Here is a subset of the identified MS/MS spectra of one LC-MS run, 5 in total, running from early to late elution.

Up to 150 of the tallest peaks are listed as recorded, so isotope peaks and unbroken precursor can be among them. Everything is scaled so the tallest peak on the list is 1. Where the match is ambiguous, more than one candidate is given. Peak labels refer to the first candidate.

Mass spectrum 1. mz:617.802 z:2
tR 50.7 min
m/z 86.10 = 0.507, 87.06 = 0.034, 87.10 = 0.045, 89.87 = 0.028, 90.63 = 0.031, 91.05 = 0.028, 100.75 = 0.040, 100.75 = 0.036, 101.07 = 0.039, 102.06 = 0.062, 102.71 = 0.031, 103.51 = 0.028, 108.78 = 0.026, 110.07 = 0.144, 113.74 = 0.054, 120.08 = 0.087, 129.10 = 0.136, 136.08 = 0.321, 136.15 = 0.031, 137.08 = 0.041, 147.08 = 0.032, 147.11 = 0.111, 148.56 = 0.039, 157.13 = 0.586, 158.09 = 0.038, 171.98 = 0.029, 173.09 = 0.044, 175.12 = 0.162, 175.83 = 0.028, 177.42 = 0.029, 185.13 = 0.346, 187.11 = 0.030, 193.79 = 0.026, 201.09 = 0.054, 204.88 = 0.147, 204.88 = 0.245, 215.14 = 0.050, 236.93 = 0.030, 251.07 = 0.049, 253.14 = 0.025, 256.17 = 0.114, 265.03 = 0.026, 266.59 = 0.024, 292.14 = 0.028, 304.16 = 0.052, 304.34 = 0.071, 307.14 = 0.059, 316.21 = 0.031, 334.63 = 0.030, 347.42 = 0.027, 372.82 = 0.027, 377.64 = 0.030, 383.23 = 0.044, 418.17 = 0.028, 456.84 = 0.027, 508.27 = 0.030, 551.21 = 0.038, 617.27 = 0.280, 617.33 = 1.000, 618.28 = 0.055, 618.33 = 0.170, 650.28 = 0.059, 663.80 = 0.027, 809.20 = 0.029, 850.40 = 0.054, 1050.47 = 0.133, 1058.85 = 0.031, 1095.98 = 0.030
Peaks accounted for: 147.11 (y1 +K); 307.14 (y2 +C[Carbamidomethyl]); 551.21 (y4 +DE); 650.28 (y5 +V); 850.40 (y7 +SL); 1050.47 (y9 +AE); 185.13 (b2 +AI); 256.17 (b3 +A); 129.10 (y1-H2O); 418.17 (y3-H2O); 157.13 (a2); 173.09 (internal AE-CO); 201.09 (internal AE); 86.10 (immonium L/I); 102.06 (immonium E); 87.10 (immonium L/I 13C)
Top candidate: AIAESLVDEC[Carbamidomethyl]K
ID confidence: almost certain, 99%
Cleavages seen: 7 of 10; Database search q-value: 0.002; Precursor neutral mass: 1233.589 Da; Order taken from the database: A1-I2, S5-L6, D8-E9

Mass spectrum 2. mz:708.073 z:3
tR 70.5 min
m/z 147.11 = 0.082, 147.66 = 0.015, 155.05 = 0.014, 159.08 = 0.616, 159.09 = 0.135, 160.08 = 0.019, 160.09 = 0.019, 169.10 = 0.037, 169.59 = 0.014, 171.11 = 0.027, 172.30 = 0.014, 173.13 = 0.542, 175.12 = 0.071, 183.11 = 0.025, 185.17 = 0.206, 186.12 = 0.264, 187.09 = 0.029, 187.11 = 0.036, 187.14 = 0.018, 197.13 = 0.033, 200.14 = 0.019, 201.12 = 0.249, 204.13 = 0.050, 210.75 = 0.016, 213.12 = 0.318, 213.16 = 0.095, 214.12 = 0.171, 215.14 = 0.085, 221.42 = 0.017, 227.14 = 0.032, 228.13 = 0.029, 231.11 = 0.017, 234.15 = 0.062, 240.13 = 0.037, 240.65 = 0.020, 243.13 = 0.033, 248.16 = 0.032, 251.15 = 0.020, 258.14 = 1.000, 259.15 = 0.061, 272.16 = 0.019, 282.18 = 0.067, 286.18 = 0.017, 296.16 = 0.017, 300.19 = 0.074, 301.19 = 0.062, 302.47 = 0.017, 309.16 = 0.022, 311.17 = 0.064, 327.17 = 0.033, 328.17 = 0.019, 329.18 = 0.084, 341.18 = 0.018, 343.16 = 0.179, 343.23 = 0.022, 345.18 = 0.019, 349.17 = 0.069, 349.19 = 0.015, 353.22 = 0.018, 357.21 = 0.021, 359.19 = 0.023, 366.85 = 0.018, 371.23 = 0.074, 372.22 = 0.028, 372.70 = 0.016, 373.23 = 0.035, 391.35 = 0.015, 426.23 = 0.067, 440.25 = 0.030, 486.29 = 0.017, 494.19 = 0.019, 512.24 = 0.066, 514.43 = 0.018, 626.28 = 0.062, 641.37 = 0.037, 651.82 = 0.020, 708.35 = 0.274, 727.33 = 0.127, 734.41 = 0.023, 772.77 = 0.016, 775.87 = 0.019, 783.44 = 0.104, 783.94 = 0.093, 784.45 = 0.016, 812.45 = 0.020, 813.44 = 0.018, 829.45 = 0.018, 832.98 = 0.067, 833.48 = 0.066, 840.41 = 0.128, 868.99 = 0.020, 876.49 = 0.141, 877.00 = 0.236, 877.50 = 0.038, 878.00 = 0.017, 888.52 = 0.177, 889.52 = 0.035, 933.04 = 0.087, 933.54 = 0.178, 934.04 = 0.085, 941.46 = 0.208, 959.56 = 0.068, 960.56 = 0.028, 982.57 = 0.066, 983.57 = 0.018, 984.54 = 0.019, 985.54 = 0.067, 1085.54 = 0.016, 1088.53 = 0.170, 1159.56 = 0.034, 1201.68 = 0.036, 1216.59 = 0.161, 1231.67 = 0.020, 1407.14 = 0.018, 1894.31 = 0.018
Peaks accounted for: 147.11 (y1 +K); 248.16 (y2 +T); 783.44 (y13++); 832.98 (y14++ +V); 876.49 (y15++ +S); 933.04 (y16++ +L); 982.57 (y17++ +V); 159.08 (b2 +SA); 258.14 (b3 +V); 371.23 (b4 +L); 1231.67 (y10-NH3); 240.13 (b3-H2O); 353.22 (b4-H2O); 440.25 (b5-H2O); 343.23 (a4); 282.18 (internal VLS-H2O); 286.18 (internal SVV); 300.19 (internal VLS); 357.21 (internal SVVA); 160.08 (b2 13C); 259.15 (b3 13C); 783.94 (y13++ 13C); 784.45 (y13++ 13C2); 833.48 (y14++ 13C); 877.00 (y15++ 13C); 877.50 (y15++ 13C2); 878.00 (y15++ 13C3); 933.54 (y16++ 13C); 934.04 (y16++ 13C2)
Top candidate: SAVLSVVAFSPRERIVYTK
ID confidence: highly likely, 90%
Cleavages seen: 7 of 18; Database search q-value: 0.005; Precursor neutral mass: 2121.197 Da; Order taken from the database: S1-A2, V7-Y17

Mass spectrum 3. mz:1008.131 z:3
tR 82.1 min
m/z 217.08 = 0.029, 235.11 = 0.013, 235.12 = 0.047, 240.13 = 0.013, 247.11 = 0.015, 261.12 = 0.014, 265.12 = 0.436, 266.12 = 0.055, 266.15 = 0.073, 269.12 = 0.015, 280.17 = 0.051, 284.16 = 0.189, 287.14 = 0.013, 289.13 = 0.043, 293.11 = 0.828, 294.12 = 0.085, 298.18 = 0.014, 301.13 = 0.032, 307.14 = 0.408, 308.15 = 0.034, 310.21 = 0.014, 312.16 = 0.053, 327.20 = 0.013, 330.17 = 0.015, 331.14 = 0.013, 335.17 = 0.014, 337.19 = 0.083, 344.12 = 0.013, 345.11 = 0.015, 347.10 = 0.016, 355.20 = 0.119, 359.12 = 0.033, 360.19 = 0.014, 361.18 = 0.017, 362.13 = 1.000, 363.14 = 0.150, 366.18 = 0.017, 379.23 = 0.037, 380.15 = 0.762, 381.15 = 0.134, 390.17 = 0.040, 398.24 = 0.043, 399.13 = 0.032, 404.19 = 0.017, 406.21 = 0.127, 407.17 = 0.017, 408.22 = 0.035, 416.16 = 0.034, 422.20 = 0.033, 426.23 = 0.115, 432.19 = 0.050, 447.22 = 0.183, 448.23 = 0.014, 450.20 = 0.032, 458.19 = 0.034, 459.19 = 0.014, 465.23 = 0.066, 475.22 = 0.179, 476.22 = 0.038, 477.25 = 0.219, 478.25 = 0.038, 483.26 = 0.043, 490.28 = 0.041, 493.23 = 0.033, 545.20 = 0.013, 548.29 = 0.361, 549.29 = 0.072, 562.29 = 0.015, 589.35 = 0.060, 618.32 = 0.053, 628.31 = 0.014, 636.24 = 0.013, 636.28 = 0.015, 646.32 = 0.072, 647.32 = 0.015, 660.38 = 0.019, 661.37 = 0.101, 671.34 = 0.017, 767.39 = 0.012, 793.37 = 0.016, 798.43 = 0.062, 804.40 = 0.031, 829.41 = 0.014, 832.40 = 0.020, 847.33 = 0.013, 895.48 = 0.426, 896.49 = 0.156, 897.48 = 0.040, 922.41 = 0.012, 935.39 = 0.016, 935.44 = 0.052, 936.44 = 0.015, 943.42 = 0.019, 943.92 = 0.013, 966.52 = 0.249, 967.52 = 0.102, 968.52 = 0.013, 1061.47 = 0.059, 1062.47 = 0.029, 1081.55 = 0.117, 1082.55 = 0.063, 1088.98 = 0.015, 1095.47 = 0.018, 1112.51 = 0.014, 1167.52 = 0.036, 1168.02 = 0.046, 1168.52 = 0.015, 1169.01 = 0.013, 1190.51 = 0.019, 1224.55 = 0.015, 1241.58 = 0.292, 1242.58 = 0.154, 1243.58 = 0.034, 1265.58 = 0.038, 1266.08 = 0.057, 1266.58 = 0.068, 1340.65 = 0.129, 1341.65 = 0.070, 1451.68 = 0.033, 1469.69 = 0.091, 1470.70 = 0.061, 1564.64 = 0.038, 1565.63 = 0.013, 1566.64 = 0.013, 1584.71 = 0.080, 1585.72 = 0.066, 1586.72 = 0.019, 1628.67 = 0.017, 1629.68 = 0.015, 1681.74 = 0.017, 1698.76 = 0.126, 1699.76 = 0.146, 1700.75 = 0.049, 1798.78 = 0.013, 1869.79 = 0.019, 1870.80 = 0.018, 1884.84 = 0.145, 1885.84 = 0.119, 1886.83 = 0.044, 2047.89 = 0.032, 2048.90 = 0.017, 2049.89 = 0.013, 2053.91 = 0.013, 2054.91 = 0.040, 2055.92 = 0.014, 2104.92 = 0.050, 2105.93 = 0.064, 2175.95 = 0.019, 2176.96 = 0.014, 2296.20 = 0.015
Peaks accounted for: 307.14 (y2 +C[Carbamidomethyl]K); 406.21 (y3 +V); 477.25 (y4 +A); 548.29 (y5 +A); 661.37 (y6 +I); 798.43 (y7 +H); 895.48 (y8 +P); 966.52 (y9 +A); 1081.55 (y10 +D); 1241.58 (y11 +C[Carbamidomethyl]); 1340.65 (y12 +V); 1469.69 (y13 +E); 1584.71 (y14 +D); 1698.76 (y15 +N); 1884.84 (y16 +W); 2047.89 (y17 +Y); 2104.92 (y18 +G); 2175.95 (y19 +A); 1167.52 (y21++ +SA); 1265.58 (y23++ +PV); 293.11 (b2 +YE); 380.15 (b3 +S); 493.23 (b4 +L); 289.13 (y2-H2O); 1224.55 (y11-NH3); 1451.68 (y13-H2O); 1681.74 (y15-NH3); 362.13 (b3-H2O); 475.22 (b4-H2O); 671.34 (b6-H2O); 829.41 (b8-H2O); 265.12 (a2); 465.23 (a4); 217.08 (internal ES); 235.12 (internal PH); 266.15 (internal PVS-H2O); 280.17 (internal SLP-H2O); 284.16 (internal PVS); 287.14 (internal SAAG); 298.18 (internal SLP); 301.13 (internal WN); 310.21 (internal LPV); 312.16 (internal ESL-H2O); 330.17 (internal ESL); 331.14 (internal AVC[Carbamidomethyl]); 347.10 (internal C[Carbamidomethyl]DA); 355.20 (internal PVSA); 359.12 (internal NDE); 407.17 (internal GYW); 416.16 (internal WND); 426.23 (internal PVSAA); 458.19 (internal NDEV); 483.26 (internal PVSAAG); 490.28 (internal PHIAA); 545.20 (internal WNDE); 589.35 (internal PHIAAV); 266.12 (a2 13C); 294.12 (b2 13C); 308.15 (y2 13C); 363.14 (b3-H2O 13C); 381.15 (b3 13C); 459.19 (internal NDEV 13C); 476.22 (b4-H2O 13C); 478.25 (y4 13C); 549.29 (y5 13C); 896.49 (y8 13C); 897.48 (y8 13C2); 967.52 (y9 13C); 968.52 (y9 13C2); 1082.55 (y10 13C); 1168.02 (y21++ 13C); 1168.52 (y21++ 13C2); 1242.58 (y11 13C); 1243.58 (y11 13C2); 1266.08 (y23++ 13C); 1266.58 (y23++ 13C2); 1341.65 (y12 13C); 1470.70 (y13 13C); 1585.72 (y14 13C); 1586.72 (y14 13C2); 1699.76 (y15 13C); 1885.84 (y16 13C); 1886.83 (y16 13C2); 2048.90 (y17 13C); 2049.89 (y17 13C2); 2105.93 (y18 13C); 2176.96 (y19 13C)
Top candidate: YESLPVSAAGYWNDEVC[Carbamidomethyl]DAPHIAAVC[Carbamidomethyl]K
ID confidence: almost certain, 99%
Cleavages seen: 22 of 26; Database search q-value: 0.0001; Precursor neutral mass: 3021.371 Da; Order taken from the database: Y1-E2, P5-V6, S7-A8, C26-K27

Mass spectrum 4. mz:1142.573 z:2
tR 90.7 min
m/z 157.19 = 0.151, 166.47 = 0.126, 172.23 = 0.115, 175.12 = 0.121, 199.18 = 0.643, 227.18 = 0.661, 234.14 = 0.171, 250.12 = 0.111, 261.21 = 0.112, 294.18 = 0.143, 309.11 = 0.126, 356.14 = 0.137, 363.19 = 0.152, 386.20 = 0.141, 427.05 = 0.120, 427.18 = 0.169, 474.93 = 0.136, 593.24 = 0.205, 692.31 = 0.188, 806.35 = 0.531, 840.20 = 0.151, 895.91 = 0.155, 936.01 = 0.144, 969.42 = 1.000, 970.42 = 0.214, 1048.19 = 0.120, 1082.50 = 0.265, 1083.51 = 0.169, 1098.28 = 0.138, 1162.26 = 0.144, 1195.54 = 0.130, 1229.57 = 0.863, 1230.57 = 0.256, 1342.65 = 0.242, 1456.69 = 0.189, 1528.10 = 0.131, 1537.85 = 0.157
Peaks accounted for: 234.14 (y2 +SK); 363.19 (y3 +E); 593.24 (y5 +DD); 692.31 (y6 +V); 806.35 (y7 +N); 969.42 (y8 +Y); 1082.50 (y9 +I); 1229.57 (y10 +F); 1342.65 (y11 +I); 1456.69 (y12 +N); 227.18 (b2 +LL); 199.18 (a2); 970.42 (y8 13C); 1083.51 (y9 13C); 1230.57 (y10 13C)
Top candidate: LLASGGLDTNIFIYNVDDESK
ID confidence: almost certain, 99%
Cleavages seen: 11 of 20; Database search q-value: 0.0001; Precursor neutral mass: 2283.131 Da; Order taken from the database: A3-T9, S20-K21

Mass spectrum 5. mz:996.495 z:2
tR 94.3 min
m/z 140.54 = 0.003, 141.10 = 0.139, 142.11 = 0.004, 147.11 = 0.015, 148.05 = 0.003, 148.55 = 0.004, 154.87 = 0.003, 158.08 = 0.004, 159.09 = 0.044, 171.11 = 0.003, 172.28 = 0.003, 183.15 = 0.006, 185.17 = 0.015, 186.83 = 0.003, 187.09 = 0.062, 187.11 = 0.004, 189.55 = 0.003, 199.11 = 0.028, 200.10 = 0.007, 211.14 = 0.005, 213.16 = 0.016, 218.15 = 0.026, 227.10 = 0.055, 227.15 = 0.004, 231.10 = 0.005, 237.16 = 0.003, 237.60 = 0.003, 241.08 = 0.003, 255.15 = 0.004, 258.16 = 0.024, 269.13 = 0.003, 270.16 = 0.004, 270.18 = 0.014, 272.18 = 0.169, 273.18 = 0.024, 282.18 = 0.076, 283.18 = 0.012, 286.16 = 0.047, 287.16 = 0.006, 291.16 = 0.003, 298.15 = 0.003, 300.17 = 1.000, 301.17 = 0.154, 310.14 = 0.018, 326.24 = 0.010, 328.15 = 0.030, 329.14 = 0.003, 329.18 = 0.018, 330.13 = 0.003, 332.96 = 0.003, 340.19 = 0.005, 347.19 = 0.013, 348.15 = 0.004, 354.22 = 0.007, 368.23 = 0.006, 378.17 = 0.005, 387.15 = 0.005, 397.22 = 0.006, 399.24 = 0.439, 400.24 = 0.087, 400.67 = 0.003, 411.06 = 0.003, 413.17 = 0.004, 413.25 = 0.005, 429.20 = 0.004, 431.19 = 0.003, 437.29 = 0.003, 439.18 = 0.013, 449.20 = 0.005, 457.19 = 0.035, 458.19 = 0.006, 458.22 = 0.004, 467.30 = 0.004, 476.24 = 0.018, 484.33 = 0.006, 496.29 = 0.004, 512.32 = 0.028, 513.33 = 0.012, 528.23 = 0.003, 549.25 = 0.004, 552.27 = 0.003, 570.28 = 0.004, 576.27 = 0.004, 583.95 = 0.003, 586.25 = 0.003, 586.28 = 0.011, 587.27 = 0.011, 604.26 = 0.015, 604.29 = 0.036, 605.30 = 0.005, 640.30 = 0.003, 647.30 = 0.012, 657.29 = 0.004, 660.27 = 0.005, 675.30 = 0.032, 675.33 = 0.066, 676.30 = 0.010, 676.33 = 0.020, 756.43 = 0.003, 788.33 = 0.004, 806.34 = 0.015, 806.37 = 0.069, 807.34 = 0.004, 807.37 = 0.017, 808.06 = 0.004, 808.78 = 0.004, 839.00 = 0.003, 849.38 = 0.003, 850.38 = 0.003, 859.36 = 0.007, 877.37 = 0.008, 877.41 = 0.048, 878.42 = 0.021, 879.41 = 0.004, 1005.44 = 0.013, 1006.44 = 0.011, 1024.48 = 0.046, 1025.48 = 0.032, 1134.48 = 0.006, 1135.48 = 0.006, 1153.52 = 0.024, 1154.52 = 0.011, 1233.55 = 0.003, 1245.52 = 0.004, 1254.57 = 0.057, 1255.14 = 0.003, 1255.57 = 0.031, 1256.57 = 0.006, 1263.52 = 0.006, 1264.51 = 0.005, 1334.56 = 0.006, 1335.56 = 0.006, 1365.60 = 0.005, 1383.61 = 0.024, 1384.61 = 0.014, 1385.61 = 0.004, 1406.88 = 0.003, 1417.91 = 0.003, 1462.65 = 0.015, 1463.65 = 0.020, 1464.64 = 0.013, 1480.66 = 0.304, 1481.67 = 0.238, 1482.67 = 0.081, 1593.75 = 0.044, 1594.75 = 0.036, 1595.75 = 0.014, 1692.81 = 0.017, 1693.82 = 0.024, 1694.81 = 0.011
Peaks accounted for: 147.11 (y1 +K); 218.15 (y2 +A); 347.19 (y3 +E); 476.24 (y4 +E); 604.29 (y5 +Q); 675.33 (y6 +A); 806.37 (y7 +M); 877.41 (y8 +A); 1024.48 (y9 +F); 1153.52 (y10 +E); 1254.57 (y11 +T); 1383.61 (y12 +E); 1480.66 (y13 +P); 1593.75 (y14 +L); 1692.81 (y15 +V); 300.17 (b2 +LW); 399.24 (b3 +V); 512.32 (b4 +L); 329.18 (y3-H2O); 458.22 (y4-H2O); 586.28 (y5-H2O); 587.27 (y5-NH3); 1365.60 (y12-H2O); 1462.65 (y13-H2O); 272.18 (a2); 484.33 (a4); 183.15 (internal LP-CO); 185.17 (internal VL-CO); 199.11 (internal PE-CO); 200.10 (internal AQ); 211.14 (internal LP); 213.16 (internal VL); 227.10 (internal PE); 231.10 (internal ET); 258.16 (internal WV-CO); 286.16 (internal WV); 310.14 (internal PET-H2O); 328.15 (internal PET); 329.14 (internal AQE); 330.13 (internal EEA); 340.19 (internal LPE); 348.15 (internal EFA); 378.17 (internal TEF); 387.15 (internal QEE); 449.20 (internal TEFA); 457.19 (internal PETE); 458.19 (internal AQEE); 496.29 (internal WVLP); 604.26 (internal PETEF); 675.30 (internal PETEFA); 159.09 (immonium W); 273.18 (a2 13C); 287.16 (internal WV 13C); 301.17 (b2 13C); 400.24 (b3 13C); 513.33 (b4 13C); 605.30 (y5 13C); 676.30 (internal PETEFA 13C); 676.33 (y6 13C); 807.37 (y7 13C); 878.42 (y8 13C); 1025.48 (y9 13C); 1154.52 (y10 13C); 1255.57 (y11 13C); 1256.57 (y11 13C2); 1384.61 (y12 13C); 1385.61 (y12 13C2); 1463.65 (y13-H2O 13C); 1481.67 (y13 13C); 1482.67 (y13 13C2); 1594.75 (y14 13C); 1595.75 (y14 13C2); 1693.82 (y15 13C); 1694.81 (y15 13C2)
Top candidate: LWVLPETEFAMAQEEAK
ID confidence: almost certain, 99%
Cleavages seen: 15 of 16; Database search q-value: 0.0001; Precursor neutral mass: 1990.975 Da; Order taken from the database: L1-W2

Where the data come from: Digestion protease: trypsin. Spectra from Q Exactive.